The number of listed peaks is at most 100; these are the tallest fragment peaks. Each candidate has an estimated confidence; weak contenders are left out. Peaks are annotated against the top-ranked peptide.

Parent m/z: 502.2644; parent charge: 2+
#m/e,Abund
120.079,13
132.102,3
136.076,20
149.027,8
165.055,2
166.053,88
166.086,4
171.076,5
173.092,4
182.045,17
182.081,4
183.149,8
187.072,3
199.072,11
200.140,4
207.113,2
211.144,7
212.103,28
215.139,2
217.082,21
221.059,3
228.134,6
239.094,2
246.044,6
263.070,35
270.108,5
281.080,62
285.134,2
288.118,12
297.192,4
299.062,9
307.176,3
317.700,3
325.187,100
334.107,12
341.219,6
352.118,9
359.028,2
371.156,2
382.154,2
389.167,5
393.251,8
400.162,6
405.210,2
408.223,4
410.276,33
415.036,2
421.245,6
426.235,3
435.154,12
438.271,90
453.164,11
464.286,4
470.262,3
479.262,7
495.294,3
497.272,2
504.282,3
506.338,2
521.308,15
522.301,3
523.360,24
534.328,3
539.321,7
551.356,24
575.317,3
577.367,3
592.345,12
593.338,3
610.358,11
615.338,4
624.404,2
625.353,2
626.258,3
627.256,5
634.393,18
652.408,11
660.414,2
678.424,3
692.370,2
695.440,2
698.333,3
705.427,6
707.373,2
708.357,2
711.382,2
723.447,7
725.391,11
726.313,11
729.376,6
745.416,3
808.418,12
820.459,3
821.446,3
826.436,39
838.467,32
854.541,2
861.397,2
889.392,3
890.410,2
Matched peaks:
166.05 → y1 +M(+15.99)
281.08 → y2 +D
352.12 → y3 +A
453.16 → y4 +T
211.14 → b2 +IP
325.19 → b3 +N
438.27 → b4 +L
551.36 → b5 +I
652.41 → b6 +T
723.45 → b7 +A
838.47 → b8 +D
217.08 → y2-CH4SO
263.07 → y2-H2O
288.12 → y3-CH4SO
334.11 → y3-H2O
389.17 → y4-CH4SO
435.15 → y4-H2O
615.34 → y6-CH4SO
729.38 → y7-CH4SO
826.44 → y8-CH4SO
307.18 → b3-H2O
421.25 → b4-NH3
534.33 → b5-NH3
634.39 → b6-H2O
705.43 → b7-H2O
820.46 → b8-H2O
821.45 → b8-NH3
183.15 → a2
297.19 → a3
410.28 → a4
523.36 → a5
624.40 → a6
695.44 → a7
470.26 → prec-CH4SO++
173.09 → internal-TA
187.07 → internal-AD
200.14 → internal-NL-CO
212.10 → internal-PN
215.14 → internal-IT
228.13 → internal-NL
341.22 → internal-NLI
539.32 → internal-PNLIT
610.36 → internal-PNLITA
Proposed peptide: IPNLITADM(+15.99), probability 0.99
Calculated monoisotopic mass: 1002.5056 Da
Error: +8.6 ppm
Matched intensity: 73%
Backbone bonds with an ion: 7 of 8
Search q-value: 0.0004
Source protein: Bifunctional methylenetetrahydrofolate dehydrogenase/cyclohydrolase, mitochondrial (MTHFD2, P13995)
Taxon: Homo sapiens
Observed mass: 1002.514 Da

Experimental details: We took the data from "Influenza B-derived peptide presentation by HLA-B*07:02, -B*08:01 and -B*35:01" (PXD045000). Species of origin: Homo sapiens. Experimental condition: strain: C1R.B*35:01; material: B-lymphoblastoid cells; genotype: transfected with HLA-B*35:01; treatment: uninfected; extract: HLA class I peptides immunopurified with W6/32 antibody; fraction: pool 6. Digestion enzyme: none used. Run on Q Exactive.